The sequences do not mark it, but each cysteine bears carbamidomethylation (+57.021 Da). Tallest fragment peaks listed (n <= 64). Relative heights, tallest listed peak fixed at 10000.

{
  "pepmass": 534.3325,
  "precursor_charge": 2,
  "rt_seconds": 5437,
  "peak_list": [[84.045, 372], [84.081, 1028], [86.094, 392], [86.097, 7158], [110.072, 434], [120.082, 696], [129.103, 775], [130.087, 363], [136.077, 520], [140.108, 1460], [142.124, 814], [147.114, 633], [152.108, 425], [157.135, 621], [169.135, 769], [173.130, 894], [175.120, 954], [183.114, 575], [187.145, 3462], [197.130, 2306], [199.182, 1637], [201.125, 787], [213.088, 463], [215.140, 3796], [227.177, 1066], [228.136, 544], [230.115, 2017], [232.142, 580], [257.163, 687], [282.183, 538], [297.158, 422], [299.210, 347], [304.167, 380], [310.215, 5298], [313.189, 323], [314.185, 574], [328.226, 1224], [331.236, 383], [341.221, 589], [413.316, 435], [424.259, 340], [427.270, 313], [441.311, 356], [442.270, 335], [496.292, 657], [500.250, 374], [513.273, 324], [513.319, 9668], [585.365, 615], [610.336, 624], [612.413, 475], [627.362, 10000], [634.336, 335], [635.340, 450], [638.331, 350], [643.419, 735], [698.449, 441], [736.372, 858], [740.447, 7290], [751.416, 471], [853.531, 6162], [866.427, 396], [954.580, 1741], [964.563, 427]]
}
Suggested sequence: LTLLNPK(+56.03)GR - 0.90
Modified residues: propionylation on K7
Calculated monoisotopic mass: 1066.6499 Da
Error: +0.5 ppm
Matched intensity: 75%
Protein: ATP-citrate synthase (ACLY, P53396)
Residues: 266-274
Stretches of unproven order: P6-K7
Interpreted peaks: {"imm L/I": 86.10, "y1": 175.12, "a2": 187.15, "b2-H2O": 197.13, "int LL-CO": 199.18, "b2": 215.14, "int LL": 227.18, "int LN": 228.14, "y2": 232.14, "y4^2+": 257.16, "int PK(+56.03)": 282.18, "b3-H2O": 310.22, "y5^2+": 314.19, "b3": 328.23, "int LLN": 341.22, "a4": 413.32, "y7^2+": 427.27, "b4": 441.31, "int TLLN": 442.27, "y4-NH3": 496.29, "y4": 513.32, "y5-NH3": 610.34, "y5": 627.36, "y6": 740.45, "y7": 853.53, "y8": 954.58}

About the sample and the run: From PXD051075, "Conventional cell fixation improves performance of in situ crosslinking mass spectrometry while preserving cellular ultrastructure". Species in the dataset: Escherichia coli and Homo sapiens. Sample details: strain: A549; material: cells; treatment: 4% formaldehyde fixation; dose: 1 mM labeling reagent; time: 30 min labeling; medium: Ham's F-12K with 10% FBS. Digested with trypsin. Mass spectrometer Orbitrap Eclipse, fragmentation HCD.